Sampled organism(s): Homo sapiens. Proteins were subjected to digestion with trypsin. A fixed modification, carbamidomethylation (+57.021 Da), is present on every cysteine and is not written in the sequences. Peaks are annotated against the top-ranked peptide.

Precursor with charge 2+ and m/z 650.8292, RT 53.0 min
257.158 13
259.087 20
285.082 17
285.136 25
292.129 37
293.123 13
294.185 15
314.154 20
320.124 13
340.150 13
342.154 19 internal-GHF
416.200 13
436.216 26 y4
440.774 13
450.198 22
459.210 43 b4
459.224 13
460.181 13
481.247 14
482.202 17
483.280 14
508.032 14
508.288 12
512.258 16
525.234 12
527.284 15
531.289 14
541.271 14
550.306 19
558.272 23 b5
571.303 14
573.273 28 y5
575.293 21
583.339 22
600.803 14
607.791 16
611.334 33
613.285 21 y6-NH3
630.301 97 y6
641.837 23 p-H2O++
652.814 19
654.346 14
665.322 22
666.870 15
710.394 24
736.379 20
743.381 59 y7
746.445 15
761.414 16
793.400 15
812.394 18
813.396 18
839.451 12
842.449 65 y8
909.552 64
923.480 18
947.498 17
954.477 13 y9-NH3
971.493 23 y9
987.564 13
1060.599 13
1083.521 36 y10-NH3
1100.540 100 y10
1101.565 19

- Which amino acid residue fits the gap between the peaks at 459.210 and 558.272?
  The difference is 99.062, which corresponds to valine (V), residue mass 99.068.

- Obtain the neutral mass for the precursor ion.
  Taking the proton mass 1.00728 off the m/z and then multiplying by 2 gives 1299.644 Da.

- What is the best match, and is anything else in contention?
  - TVEEVLGHFGVN [0.99]